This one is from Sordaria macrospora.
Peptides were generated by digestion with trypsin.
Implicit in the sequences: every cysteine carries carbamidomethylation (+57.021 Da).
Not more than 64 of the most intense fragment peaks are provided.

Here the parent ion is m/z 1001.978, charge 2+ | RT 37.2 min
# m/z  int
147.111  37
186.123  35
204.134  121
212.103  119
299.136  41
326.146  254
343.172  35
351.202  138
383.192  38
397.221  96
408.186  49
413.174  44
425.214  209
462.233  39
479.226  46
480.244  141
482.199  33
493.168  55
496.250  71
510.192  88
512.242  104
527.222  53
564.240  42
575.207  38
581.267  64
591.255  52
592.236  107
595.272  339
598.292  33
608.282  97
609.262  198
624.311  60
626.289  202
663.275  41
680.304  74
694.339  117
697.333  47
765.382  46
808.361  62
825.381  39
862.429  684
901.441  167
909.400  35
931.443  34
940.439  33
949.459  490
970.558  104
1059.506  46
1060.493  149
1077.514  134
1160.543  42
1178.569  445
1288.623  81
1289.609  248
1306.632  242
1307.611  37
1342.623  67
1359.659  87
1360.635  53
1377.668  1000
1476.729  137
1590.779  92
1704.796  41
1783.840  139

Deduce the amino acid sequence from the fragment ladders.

The precursor sits at m/z 1001.978 with charge 2+, so the neutral mass is 2001.941 Da.

In the y series, reading runs from the C-terminus and begins at water plus a proton (19.018):
y1 147.111: +128.093 = K
y2 204.134: +57.023 = G
y3 351.202: +147.068 = F
y4 480.244: +129.042 = E
y5 595.272: +115.028 = D
y6 694.339: +99.067 = V
y7 765.382: +71.043 = A
y8 862.429: +97.047 = P
y9 949.459: +87.030 = S
y10 1077.514: +128.055 = Q
y11 1178.569: +101.055 = T
y12 1306.632: +128.063 = Q
y13 1377.668: +71.036 = A
y14 1476.729: +99.061 = V
y15 1590.779: +114.050 = N
Between the last y ion and the whole peptide (MH+): 412.17 = a gap, left open

b ions: N-terminus first, starting mass one proton (1.007):
b? 299.136: +298.129 = a gap, left open
b? 413.174: +114.038 = N
b? 527.222: +114.048 = N
b? 626.289: +99.067 = V
b? 697.333: +71.044 = A
b? 825.381: +128.048 = Q

Putting the steps together: [gap 298.129]NNVAQTQSPAVDEFGK. This is not a full sequence.

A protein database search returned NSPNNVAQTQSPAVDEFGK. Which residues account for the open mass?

NSP accounts for the 298.129 gap (calc. 298.128).
Whole peptide: calculated 2001.939 Da, measured 2001.941.

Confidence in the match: confident, 99%
Peak assignments:
y1 147.111
y2-H2O 186.123
y2 204.134
int(PN) 212.103
b3 299.136
int(PNN) 326.146
y3 351.202
int(PAVD) 383.192
b4 413.174
int(PNNV) 425.214
y4-H2O 462.233
y4 480.244
int(PNNVA) 496.250
b5-NH3 510.192
b5 527.222
y11-NH3 2+ 581.267
y5 595.272
a6 598.292
b6-H2O 608.282
b6-NH3 609.262
int(PNNVAQ) 624.311
b6 626.289
b7-NH3 680.304
y6 694.339
b7 697.333
y7 765.382
b8-NH3 808.361
b8 825.381
y8 862.429
y17 2+ 901.441
b9-NH3 909.400
y9-H2O 931.443
y9 949.459
y10-H2O 1059.506
y10-NH3 1060.493
y10 1077.514
y11-H2O 1160.543
y11 1178.569
y12-H2O 1288.623
y12-NH3 1289.609
y12 1306.632
y13-H2O 1359.659
y13-NH3 1360.635
y13 1377.668
y14 1476.729
y15 1590.779
y16 1704.796
y17-H2O 1783.840